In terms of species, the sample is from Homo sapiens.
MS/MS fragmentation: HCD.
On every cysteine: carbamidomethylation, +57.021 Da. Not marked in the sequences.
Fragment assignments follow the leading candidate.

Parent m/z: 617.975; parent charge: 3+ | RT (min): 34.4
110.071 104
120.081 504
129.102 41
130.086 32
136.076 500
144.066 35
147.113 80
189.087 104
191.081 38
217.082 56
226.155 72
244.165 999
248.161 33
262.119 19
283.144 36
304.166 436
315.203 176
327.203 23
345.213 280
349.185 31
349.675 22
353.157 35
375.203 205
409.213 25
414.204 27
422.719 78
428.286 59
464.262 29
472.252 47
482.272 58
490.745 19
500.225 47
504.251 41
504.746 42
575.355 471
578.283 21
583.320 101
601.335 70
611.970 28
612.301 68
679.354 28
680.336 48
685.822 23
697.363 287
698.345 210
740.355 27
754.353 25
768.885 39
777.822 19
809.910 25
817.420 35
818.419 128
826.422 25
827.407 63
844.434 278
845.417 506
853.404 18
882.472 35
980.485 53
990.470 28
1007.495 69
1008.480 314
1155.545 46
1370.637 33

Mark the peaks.
147.113 is y1 +K, 248.161 is y2 +T, 345.213 is y3 +P, 482.272 is y4 +H, 583.320 is y5 +T, 697.363 is y6 +N, 349.185 is y6 2+, 844.434 is y7 +F, 422.719 is y7 2+, 1007.495 is y8 +Y, 504.251 is y8 2+, 768.885 is y12 2+, 818.419 is y13 2+ +V, 217.082 is b2 +DT, 472.252 is b4 +VR, 698.345 is b6 +PE, 349.675 is b6 2+, 845.417 is b7 +F, 1008.480 is b8 +Y, 504.746 is b8 2+, 1155.545 is b9 +F, 578.283 is b9 2+, 1370.637 is b11 +NT, 685.822 is b11 2+, 754.353 is b12 2+ +H, 853.404 is b14 2+ +PT, 129.102 is y1-H2O, 130.086 is y1-NH3, 327.203 is y3-H2O, 464.262 is y4-H2O, 679.354 is y6-H2O, 826.422 is y7-H2O, 809.910 is y13-NH3 2+, 680.336 is b6-H2O, 827.407 is b7-H2O, 414.204 is b7-H2O 2+, 990.470 is b8-H2O, 189.087 is a2, 817.420 is a7, 980.485 is a8, 611.970 is prec-H2O 3+, 612.301 is prec-NH3 3+, 262.119 is internal-FN, 353.157 is internal-NTH, 500.225 is internal-FNTH, 110.071 is imm. H, 120.081 is imm. F, 136.076 is imm. Y

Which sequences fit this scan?
DTVRPEFYFNTHPTK
Estimated confidence: near certain, 99%

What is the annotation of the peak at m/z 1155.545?
That's b9 at m/z 1155.545, in other words the first 9 residues (DTVRPEFYF), charge 1+.

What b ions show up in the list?
b2, b4, b6, b7, b8, b9, b11, b12 and b14.

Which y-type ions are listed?
y1, y2, y3, y4, y5, y6, y7, y8, y12 and y13.